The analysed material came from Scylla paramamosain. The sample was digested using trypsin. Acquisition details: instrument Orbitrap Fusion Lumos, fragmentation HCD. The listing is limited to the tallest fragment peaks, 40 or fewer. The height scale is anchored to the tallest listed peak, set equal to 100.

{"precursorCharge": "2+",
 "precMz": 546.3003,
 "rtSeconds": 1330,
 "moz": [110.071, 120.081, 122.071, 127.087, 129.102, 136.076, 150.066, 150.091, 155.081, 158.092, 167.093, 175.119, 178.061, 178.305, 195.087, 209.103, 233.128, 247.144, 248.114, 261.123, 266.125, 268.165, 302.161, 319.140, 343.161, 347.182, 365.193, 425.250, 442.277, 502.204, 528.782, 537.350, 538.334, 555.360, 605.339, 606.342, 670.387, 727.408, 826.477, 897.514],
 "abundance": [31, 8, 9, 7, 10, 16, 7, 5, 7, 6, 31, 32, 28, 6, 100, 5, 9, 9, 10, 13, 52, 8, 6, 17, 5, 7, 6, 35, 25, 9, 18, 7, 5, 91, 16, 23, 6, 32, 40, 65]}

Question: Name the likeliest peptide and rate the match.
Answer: GHAVGDIPGIR
Confidence: 99%
Competing matches: none found

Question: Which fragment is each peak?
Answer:
175.119	y(1) +R
442.277	y(4) +PGI
555.360	y(5) +I
670.387	y(6) +D
727.408	y(7) +G
826.477	y(8) +V
897.514	y(9) +A
195.087	b(2) +GH
266.125	b(3) +A
365.193	b(4) +V
158.092	y(1)-NH3
425.250	y(4)-NH3
538.334	y(5)-NH3
248.114	b(3)-H2O
347.182	b(4)-H2O
167.093	a(2)
127.087	internal PG-CO
155.081	internal PG
209.103	internal HA
268.165	internal IPG
343.161	internal AVGD
110.071	imm. H

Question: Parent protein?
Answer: Small ribosomal subunit protein uS12 (O3P69_017525, D2DT26), residues 109 to 119.

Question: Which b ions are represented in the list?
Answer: b2, b3 and b4.

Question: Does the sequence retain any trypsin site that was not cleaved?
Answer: No missed cleavages.

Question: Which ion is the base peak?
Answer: m/z 195.087 corresponds to b(2), i.e. the first 2 residues (GH), charge 1+.